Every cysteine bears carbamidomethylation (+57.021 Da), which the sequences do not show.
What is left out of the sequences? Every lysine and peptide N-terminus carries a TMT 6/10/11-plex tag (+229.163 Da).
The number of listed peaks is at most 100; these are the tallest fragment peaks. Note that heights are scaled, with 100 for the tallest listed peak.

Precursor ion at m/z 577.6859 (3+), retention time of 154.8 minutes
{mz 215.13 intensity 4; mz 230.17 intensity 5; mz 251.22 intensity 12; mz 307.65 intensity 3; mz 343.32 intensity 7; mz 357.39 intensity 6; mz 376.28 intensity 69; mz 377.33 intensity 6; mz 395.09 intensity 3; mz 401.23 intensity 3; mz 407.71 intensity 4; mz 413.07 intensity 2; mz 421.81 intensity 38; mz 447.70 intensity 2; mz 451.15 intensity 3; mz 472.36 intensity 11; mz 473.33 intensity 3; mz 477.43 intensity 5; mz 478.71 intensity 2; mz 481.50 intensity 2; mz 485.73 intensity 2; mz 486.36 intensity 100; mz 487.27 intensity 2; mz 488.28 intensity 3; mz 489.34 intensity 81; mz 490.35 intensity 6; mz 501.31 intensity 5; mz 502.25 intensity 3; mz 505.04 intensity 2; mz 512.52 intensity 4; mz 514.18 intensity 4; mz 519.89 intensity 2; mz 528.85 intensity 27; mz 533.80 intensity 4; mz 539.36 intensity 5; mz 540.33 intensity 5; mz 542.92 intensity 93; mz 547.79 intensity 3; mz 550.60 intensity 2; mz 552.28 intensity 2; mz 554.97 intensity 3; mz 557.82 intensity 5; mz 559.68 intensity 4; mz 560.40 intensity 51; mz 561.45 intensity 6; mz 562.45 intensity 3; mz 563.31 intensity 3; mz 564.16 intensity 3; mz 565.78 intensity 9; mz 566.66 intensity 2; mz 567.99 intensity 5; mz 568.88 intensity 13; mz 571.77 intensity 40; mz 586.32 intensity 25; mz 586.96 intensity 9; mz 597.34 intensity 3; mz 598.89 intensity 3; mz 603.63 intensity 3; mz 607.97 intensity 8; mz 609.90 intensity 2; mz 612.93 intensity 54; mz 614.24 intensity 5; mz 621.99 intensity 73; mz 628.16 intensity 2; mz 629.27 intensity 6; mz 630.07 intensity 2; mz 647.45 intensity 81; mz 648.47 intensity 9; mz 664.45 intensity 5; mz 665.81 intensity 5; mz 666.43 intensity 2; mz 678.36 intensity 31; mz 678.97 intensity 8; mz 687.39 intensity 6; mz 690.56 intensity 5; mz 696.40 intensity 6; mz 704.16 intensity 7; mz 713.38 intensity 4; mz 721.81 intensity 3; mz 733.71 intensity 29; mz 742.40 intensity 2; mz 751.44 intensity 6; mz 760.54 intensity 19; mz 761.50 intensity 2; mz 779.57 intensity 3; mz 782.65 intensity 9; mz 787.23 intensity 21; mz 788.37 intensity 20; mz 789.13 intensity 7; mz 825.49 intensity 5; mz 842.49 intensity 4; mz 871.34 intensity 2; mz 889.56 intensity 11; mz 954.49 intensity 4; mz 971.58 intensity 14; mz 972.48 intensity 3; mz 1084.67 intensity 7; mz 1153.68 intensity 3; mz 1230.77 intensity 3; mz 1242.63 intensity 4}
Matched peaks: [(376.28, "y1 +K"), (489.34, "y2 +L"), (560.40, "y3 +A"), (647.45, "y4 +S"), (760.54, "y5 +L"), (889.56, "y6 +E"), (1230.77, "y9 +IVE"), (501.31, "b2 +RD"), (251.22, "b2²⁺"), (713.38, "b4 +IV"), (842.49, "b5 +E"), (421.81, "b5²⁺"), (971.58, "b6 +E"), (486.36, "b6²⁺"), (1084.67, "b7 +L"), (542.92, "b7²⁺"), (1242.63, "b9 +SA"), (621.99, "b9²⁺"), (678.36, "b10²⁺ +L"), (472.36, "y2-NH3"), (597.34, "b3-NH3"), (696.40, "b4-NH3"), (1153.68, "b8-H2O"), (612.93, "b9-H2O²⁺"), (586.32, "b8²⁺ or a3"), (571.77, "precursor-H2O³⁺"), (377.33, "y1+i"), (490.35, "y2+i"), (561.45, "y3+i"), (648.47, "y4+i"), (761.50, "y5+i"), (972.48, "b6+i")]
Call: RDIVEELSALK, near certain, 99%
Mods: only the fixed ones | Formula: C71[13C]8H137N17[15N]2O23 | Precursor error: +0.9 ppm | Explained intensity: 71% | Backbone bonds with an ion: 8 of 10 | Protein: Proliferation marker protein Ki-67 (MKI67, P46013) | Protein positions: 2128-2138 | Organism: Homo sapiens | Precursor neutral mass: 1730.036 Da | Order taken from the database: R1-D2, I3-V4

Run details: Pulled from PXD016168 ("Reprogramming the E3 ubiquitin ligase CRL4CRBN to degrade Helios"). The sample material stems from Homo sapiens. Recorded for this sample: run type: fraction series; strain: Jurkat; material: cells; health: T-cell acute lymphoblastic leukemia cell line; time: 4 hours; tmt channels: vehicle (DMSO) x3, ALV1 1 µM, ALV2 1 µM; fraction: 7. Digestion enzyme: trypsin. Fragmentation: CID; instrument: Orbitrap Fusion Lumos. Fragment m/z values are accurate only to about 0.5.